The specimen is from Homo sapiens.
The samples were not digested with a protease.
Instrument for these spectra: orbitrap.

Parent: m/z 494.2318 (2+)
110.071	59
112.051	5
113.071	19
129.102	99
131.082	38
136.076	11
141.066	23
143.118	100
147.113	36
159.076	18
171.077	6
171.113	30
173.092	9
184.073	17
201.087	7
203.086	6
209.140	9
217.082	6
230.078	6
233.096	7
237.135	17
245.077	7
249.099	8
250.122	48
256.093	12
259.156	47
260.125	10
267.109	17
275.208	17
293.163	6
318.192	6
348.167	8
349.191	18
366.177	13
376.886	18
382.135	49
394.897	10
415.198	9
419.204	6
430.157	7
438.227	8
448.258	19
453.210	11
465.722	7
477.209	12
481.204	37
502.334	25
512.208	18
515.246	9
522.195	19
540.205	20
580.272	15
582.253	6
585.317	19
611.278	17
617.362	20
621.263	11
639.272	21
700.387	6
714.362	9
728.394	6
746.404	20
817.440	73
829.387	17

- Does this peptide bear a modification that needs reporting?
  Nope.

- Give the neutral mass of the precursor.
  It is 986.449 Da, since (m/z − 1.00728) × 2 gives that value.

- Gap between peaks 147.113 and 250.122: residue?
  Peak-to-peak difference 103.009; matches cysteine (C), residue mass 103.009.

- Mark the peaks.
  y1 +K 147.113, y2 +C 250.122, y3 +V 349.191, y4 +V 448.258, y5 +H 585.317, y5++ 293.163, y6 +E 714.362, y7 +D 829.387, y7++ 415.198, y8++ +T 465.722, b2 +GT 159.076, b5 +DEH 540.205, b6 +V 639.272, y1-H2O 129.102, y2-NH3 233.096, b2-H2O 141.066, b3-H2O 256.093, b5-H2O 522.195, b6-H2O 621.263, a2 131.082, a5 512.208, a6 611.278, internal EHV-H2O 348.167, internal EHV 366.177, internal DEH 382.135, internal DEHV 481.204, H immonium 110.071

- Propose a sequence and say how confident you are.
  GTDEHVVCK
Estimated confidence: confident